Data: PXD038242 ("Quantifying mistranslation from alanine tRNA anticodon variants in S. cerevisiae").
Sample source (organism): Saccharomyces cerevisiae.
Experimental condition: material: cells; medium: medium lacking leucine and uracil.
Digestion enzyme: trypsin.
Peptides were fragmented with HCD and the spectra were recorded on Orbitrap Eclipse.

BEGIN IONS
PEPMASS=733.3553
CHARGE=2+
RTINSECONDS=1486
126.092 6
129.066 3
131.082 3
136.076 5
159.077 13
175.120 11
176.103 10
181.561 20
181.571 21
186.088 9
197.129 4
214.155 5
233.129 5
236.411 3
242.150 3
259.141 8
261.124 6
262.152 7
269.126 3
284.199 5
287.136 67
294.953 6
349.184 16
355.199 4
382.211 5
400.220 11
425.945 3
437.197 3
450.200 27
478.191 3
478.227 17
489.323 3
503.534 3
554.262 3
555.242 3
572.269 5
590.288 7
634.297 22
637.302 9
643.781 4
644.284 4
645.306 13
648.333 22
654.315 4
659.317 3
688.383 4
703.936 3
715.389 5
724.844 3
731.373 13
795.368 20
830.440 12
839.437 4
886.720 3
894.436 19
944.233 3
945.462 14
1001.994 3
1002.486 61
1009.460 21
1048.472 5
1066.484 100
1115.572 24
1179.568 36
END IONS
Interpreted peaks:
| m/z | ion |
|---|---|
| 175.120 | y(1)+ |
| 262.152 | y(2)+ |
| 349.184 | y(3)+ |
| 478.227 | y(4)+ |
| 648.333 | y(5)+ |
| 795.368 | y(6)+ |
| 894.436 | y(7)+ |
| 1009.460 | y(8)+ |
| 1066.484 | y(9)+ |
| 1179.568 | y(10)+ |
| 590.288 | y(10)++ |
| 654.315 | y(11)++ |
| 159.077 | b(2)+ |
| 287.136 | b(3)+ |
| 400.220 | b(4)+ |
| 572.269 | b(6)+ |
| 731.373 | y(6)-CH4SO+ |
| 830.440 | y(7)-CH4SO+ |
| 945.462 | y(8)-CH4SO+ |
| 1002.486 | y(9)-CH4SO+ |
| 1048.472 | y(9)-H2O+ |
| 1115.572 | y(10)-CH4SO+ |
| 269.126 | b(3)-H2O+ |
| 382.211 | b(4)-H2O+ |
| 554.262 | b(6)-H2O+ |
| 555.242 | b(6)-NH3+ |
| 131.082 | a(2)+ |
| 259.141 | a(3)+ |
| 724.844 | p-NH3++ |
| 186.088 | int. GQ |
| 214.155 | int. QL-CO |
| 242.150 | int. QL |
| 126.092 | K(ac)-NH3 immonium |
Proposed sequence: TGQLGDVM(+15.99)K(+42.01)ESSR
Posterior probability: 99%
Lower-ranked matches: none found
Calculated monoisotopic mass: 1464.6879 Da | Precursor mass error: +5.6 ppm | Bonds covered: 11 of 12 | Protein match: Lon protease homolog, mitochondrial (PIM1, P36775) | Position in protein: 963-975 | Neutral mass: 1464.696 Da | Residues whose order the peaks leave open: T1-G2